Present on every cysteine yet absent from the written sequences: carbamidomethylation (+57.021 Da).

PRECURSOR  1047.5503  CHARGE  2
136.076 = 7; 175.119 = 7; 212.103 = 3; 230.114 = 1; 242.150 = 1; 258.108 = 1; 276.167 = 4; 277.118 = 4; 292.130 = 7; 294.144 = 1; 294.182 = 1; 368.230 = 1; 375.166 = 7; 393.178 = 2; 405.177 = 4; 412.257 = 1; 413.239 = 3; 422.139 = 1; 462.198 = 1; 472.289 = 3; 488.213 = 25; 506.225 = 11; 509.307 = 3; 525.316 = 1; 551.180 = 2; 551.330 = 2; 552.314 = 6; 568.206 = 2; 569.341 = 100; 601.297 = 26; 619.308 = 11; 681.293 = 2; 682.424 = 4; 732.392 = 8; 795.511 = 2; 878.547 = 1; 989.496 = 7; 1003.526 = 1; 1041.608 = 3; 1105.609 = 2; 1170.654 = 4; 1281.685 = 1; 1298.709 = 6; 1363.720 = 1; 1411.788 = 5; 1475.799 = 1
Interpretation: [Acetyl]-AYQTLLQEYM[Oxidation]LIPPVTR
Estimated probability: 50%
Could also be: [Acetyl]-AYQTILQEYM[Oxidation]LIPPVTR (50%)
Marked peaks under the best match: Imm-Y at 136.076 | y1 at 175.119 | internal QT-H2O at 212.103 | internal QT at 230.114 | internal LQ at 242.150 | internal QE at 258.108 | y2 at 276.167 | b2 at 277.118 | internal YQ at 292.130 | internal PPV at 294.182 | internal YQT-H2O at 375.166 | internal YQT at 393.178 | b3 at 405.177 | y4 at 472.289 | b4-H2O at 488.213 | b4 at 506.225 | y5-H2O at 551.330 | y5-NH3 at 552.314 | internal QEYM[Oxidation] at 568.206 | y5 at 569.341 | b5-H2O at 601.297 | b5 at 619.308 | y6 at 682.424 | b6 at 732.392 | y7 at 795.511 | y8-CH4SO at 878.547 | b8 at 989.496 | y9-CH4SO at 1041.608 | y9 at 1105.609 | y10-CH4SO at 1170.654 | y11-CH4SO at 1298.709 | y12-CH4SO at 1411.788 | y12 at 1475.799

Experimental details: Organisms in this study: Spodoptera frugiperda and Trichoplusia ni. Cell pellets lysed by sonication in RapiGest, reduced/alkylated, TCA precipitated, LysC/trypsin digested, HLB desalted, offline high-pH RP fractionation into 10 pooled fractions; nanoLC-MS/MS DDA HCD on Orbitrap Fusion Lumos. The enzyme used for digestion was trypsin. Fragment peaks have been charge-reduced to 1+ wherever their charge could be determined.